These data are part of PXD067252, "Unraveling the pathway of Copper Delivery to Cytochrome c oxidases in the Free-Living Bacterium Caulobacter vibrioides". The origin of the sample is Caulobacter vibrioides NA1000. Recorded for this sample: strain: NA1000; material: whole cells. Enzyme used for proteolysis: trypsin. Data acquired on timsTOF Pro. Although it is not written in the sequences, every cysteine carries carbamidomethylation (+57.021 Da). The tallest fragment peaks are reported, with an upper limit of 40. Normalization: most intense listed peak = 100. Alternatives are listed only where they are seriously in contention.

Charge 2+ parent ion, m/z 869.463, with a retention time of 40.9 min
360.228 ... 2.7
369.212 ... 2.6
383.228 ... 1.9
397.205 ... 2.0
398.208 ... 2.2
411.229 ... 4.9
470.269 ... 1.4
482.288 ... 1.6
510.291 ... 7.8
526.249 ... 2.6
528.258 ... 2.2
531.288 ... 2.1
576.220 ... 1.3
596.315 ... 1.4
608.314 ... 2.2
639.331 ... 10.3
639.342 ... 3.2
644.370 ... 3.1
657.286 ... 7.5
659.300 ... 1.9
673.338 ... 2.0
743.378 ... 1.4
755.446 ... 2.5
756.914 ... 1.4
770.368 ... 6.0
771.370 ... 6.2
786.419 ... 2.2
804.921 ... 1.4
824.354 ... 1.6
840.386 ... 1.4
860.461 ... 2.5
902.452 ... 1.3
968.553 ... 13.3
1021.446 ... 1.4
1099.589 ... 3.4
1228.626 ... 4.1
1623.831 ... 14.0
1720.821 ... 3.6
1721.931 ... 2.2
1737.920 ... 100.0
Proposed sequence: IPEAVQ[+0.9840]MPNLIEVQR
Assignment confidence: high, 90%
Competing matches: none in contention
Modifications: deamidation on Q6 | Chemical formula: C76H128N20O24S | Calculated monoisotopic mass: 1736.9131 Da | Bond coverage: 6 of 14 | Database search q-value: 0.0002 | Protein match: DNA-directed RNA polymerase subunit beta (rpoB, B8GZW7) | Precursor neutral mass: 1736.911 Da | Stretches of unproven order: I1-A4, P8-L10, E12-R15
Assignments: a4 383.228; internal PEAV 397.205; b4 411.229; b5 510.291; internal PEAVQ[+0.9840] 526.249; y4 531.288; b6 639.331; y5 644.370; internal PEAVQ[+0.9840]M 657.286; b7 770.368; parent-H2O²⁺ 860.461; y8 968.553; y9 1099.589; y10 1228.626; parent 1737.920